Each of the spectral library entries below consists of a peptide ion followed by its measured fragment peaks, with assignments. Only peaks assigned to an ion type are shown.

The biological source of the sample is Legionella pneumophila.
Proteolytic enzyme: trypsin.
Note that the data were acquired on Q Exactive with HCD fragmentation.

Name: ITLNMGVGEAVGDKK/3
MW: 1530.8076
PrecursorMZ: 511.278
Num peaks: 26
102.055 74 imm(E)
129.103 558 y1-H2O
130.087 130 y1-NH3
143.118 66 int AV-CO
147.113 189 y1
171.113 52 int AV
187.072 131 int GE
187.144 999 a2
197.129 189 b2-H2O
215.139 535 b2
218.096 139 int NM-CO
228.135 374 int LN
246.091 176 int NM
275.208 422 y2
303.112 152 int NMG
310.213 60 b3-H2O
329.182 168 int TLN
447.257 310 y4
546.325 159 y5
617.363 256 y6
693.361 210 b14++
803.428 565 y8
902.497 67 y9
959.518 425 y10
1090.561 232 y11
1204.601 82 y12
Match confidence: almost certain

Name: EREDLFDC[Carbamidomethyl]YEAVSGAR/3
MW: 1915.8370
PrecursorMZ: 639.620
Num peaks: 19
102.056 89 a1
120.081 884 imm(F)
133.043 116 imm(C(cam))
136.076 999 imm(Y)
171.113 95 int AV
175.119 148 y1
263.103 143 int FD
293.113 127 int YE
303.178 237 y3
390.209 626 y4
489.278 566 y5
530.221 261 b4
560.315 786 y6
643.305 314 b5
689.358 743 y7
790.373 260 b6
852.419 302 y8
905.400 392 b7
1065.431 146 b8
Match confidence: almost certain